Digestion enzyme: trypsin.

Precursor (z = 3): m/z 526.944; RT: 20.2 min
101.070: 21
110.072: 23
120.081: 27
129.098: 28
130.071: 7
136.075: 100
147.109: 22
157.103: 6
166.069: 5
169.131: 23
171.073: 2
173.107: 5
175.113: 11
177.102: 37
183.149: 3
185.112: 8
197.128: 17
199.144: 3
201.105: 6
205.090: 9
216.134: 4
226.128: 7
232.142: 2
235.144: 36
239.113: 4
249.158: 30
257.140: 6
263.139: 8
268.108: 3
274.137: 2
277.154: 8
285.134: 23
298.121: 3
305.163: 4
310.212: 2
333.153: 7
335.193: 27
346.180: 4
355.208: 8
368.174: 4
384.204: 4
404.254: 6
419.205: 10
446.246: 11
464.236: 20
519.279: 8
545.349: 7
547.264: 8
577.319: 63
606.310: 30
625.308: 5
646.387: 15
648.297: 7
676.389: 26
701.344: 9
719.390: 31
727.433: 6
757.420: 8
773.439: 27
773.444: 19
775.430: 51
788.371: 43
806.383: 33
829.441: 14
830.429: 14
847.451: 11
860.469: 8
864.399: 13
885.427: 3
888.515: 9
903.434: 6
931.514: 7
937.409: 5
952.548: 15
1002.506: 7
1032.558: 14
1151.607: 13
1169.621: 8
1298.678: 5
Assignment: YVFHTASPVLETSK (0.99)
Modifications: none; Formula: C73H111N17O22; Calculated mass: 1577.8090 Da; Explained intensity: 51%; Backbone bonds with an ion: 10 of 13; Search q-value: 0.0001; Precursor neutral mass: 1577.810 Da; Order not shown by the fragments: Y1-V2, T12-K14
Fragment matches: y3 (335.19); y4 (464.24); y5 (577.32); y6 (676.39); y7 (773.44); y8 (860.47); y9 (931.51); y10 (1032.56); y11 (1169.62); b2 (263.14); b4 (547.26); b4++ (274.14); b7 (806.38); b8 (903.43); b9 (1002.51); y2-H2O (216.13); y11-H2O (1151.61); y12-H2O (1298.68); b6-H2O (701.34); b7-H2O (788.37); b8-H2O (885.43); a2 (235.14); int PV (197.13); int HT (239.11); int FH-CO (257.14); int FH (285.13); int PVL (310.21); int VFH (384.20); Imm-H (110.07); Imm-F (120.08); Imm-Y (136.08)
Probable second peptide in the scan: GFQISDTVGK, 2+, precursor 526.27. Ions: b3 (333.15); y5 (519.28); y6 (606.31); b6 (648.30); y7 (719.39); y8 (847.45)